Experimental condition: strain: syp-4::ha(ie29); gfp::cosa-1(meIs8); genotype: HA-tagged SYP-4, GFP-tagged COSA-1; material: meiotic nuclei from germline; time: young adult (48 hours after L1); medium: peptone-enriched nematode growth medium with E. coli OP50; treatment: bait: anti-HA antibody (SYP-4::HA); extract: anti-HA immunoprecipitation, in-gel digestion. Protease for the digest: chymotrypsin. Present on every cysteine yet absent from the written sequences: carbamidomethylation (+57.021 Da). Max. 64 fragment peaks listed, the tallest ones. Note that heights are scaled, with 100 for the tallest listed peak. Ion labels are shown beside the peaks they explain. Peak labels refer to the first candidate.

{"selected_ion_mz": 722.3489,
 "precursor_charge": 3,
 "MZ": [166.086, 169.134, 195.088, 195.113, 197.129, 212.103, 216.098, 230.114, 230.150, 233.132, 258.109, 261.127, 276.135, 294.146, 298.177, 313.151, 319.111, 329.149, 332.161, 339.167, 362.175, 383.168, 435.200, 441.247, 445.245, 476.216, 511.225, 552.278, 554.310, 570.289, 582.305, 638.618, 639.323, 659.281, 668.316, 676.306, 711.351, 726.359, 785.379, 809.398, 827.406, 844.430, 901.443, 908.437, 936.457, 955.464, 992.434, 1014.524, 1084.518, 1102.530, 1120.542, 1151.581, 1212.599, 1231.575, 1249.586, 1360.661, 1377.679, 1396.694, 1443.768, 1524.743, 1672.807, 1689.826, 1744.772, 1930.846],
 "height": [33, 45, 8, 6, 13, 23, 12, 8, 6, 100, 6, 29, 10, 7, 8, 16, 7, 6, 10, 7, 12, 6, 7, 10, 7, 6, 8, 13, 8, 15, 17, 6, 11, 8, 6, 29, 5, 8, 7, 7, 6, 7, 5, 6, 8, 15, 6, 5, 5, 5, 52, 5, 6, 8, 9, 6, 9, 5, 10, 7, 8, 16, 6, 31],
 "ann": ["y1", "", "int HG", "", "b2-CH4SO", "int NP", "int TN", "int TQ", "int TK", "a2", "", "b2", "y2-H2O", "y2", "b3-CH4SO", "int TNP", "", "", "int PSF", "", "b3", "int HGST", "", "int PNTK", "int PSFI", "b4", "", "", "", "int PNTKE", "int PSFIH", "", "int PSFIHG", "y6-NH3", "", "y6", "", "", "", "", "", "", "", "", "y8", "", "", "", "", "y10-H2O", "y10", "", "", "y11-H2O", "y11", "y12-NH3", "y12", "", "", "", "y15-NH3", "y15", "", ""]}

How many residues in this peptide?
Length: 19 residues.

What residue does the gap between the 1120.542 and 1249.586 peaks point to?
The two peaks differ by 129.044; this matches glutamate (E), residue mass 129.043.

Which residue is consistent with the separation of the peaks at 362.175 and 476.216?
Gap 114.041: asparagine (N), residue mass 114.043.

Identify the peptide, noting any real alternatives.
{"M[+15.9949]ITNPNTKEPSFIHGSTQF": "99%"}

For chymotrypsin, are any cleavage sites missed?
Yes; the enzyme missed 1, after F12.

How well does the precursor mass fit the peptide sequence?
The calculated value is m/z 722.3492, and the resulting error is -0.5 ppm.

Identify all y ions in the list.
y1, y2, y6, y8, y10, y11, y12 and y15.